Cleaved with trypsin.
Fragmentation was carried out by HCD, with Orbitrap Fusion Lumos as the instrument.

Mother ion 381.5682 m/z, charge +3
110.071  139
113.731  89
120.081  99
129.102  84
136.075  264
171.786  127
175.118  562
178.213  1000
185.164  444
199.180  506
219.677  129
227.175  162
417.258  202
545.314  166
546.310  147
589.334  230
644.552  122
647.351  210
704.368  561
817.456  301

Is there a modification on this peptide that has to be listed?
Modified: yes (a diglycine remnant of ubiquitin on K8).

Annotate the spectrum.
{"y1": 175.118, "a2": 199.180, "b2": 227.175, "y2": 417.258, "y4": 589.334, "y5": 704.368, "y6": 817.456}

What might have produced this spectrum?
LLVLDATK[GG]R
Probability: 99%

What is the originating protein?
3-phosphoinositide-dependent protein kinase 1 (PDPK1, O15530), residues 316 to 324; the same sequence is also encoded elsewhere (other genes: 1).